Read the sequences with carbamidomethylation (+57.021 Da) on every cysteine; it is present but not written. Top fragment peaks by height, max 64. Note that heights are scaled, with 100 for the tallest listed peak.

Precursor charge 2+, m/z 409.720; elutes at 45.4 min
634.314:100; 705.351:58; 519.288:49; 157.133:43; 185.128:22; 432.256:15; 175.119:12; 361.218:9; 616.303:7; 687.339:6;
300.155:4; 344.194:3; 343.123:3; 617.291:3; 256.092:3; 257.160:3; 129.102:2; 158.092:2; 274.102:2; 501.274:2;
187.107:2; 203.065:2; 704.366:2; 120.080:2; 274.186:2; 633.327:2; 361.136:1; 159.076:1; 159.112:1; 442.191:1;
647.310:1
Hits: {"LAN[Deamidated]SASVR": "99%"}
Elemental formula: C33H59N11O13
Intensity explained: 97%
Neutral mass: 817.425 Da
Order not fixed by the main ion series: none
Fragment ions:
634.314:100 [y6]; 705.351:58 [y7]; 519.288:49 [y5]; 157.133:43 [a2]; 185.128:22 [b2]; 432.256:15 [y4]; 175.119:12 [y1]; 361.218:9 [y3]; 616.303:7 [y6-H2O]; 687.339:6 [y7-H2O];
300.155:4 [b3]; 344.194:3 [y3-NH3]; 343.123:3 [n/a]; 617.291:3 [y6-NH3]; 256.092:3 [int. AN[Deamidated]S-H2O]; 257.160:3 [y2-NH3]; 129.102:2 [n/a]; 158.092:2 [y1-NH3]; 274.102:2 [int. AN[Deamidated]S]; 501.274:2 [y5-H2O];
187.107:2 [int. SV]; 203.065:2 [int. N[Deamidated]S]; 704.366:2 [n/a]; 120.080:2 [n/a]; 274.186:2 [y2]; 633.327:2 [n/a]; 361.136:1 [int. N[Deamidated]SAS]; 159.076:1 [int. SA]; 159.112:1 [int. SV-CO]; 442.191:1 [n/a];
647.310:1 [n/a]

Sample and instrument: Sample source (organism): Homo sapiens. The peptides come from proteins digested with trypsin. Method used for fragmentation: HCD.